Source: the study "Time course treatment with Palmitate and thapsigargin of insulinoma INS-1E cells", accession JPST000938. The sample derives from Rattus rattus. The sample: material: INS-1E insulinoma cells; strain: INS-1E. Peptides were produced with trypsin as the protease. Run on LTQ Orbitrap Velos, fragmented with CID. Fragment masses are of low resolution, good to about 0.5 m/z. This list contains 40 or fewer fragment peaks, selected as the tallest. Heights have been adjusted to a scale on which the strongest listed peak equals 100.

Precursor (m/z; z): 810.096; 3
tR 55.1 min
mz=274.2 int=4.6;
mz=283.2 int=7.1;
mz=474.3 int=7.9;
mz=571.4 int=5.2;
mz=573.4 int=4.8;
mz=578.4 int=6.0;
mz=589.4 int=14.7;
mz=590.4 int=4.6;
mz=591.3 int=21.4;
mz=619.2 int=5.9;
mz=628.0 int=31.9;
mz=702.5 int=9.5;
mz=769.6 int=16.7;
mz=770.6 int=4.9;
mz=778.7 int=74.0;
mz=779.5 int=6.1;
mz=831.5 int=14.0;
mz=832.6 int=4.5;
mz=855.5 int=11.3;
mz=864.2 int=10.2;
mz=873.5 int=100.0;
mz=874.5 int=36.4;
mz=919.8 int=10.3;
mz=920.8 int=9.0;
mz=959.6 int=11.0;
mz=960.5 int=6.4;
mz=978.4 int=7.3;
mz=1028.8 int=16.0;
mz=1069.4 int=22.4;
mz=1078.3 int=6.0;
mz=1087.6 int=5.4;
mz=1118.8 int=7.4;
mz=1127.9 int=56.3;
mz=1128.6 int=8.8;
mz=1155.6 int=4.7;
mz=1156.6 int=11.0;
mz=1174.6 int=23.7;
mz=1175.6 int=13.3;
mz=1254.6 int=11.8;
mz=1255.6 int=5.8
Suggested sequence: (itraq8)-GAGTPGQPGQVSQQELDTVVR (99%)
Modifications: an iTRAQ 8-plex tag on the N-terminus; Formula: C95[13C]7H170N31[15N]O36; Share of listed intensity explained: 86%; Backbone bonds with an ion: 13 of 20; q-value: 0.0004; Protein: Protein ERGIC-53 (Lman1, Q62902); Residues: 382-402; Measured neutral mass: 2427.266 Da
What each peak is: y_2 (274.2); y_4 (474.3); y_5 (589.4); y_6 (702.5); y_7 (831.5); y_8 (959.6); y_9 (1087.6); y_10 (1174.6); y_14(2+) (778.7); y_17(2+) (919.8); b_4 (591.3); b_7 (873.5); b_10 (1155.6); b_10(2+) (578.4); b_11 (1254.6); b_11(2+) (628.0); b_15(2+) (864.2); b_18(2+) (1028.8); b_19(2+) (1078.3); b_20(2+) (1127.9); y_5-H2O (571.4); y_10-H2O (1156.6); y_14-H2O(2+) (769.6); b_4-H2O (573.4); b_20-H2O(2+) (1118.8); y_5 isotope (590.4); y_7 isotope (832.6); b_7 isotope (874.5); y_8 isotope (960.5); y_10 isotope (1175.6)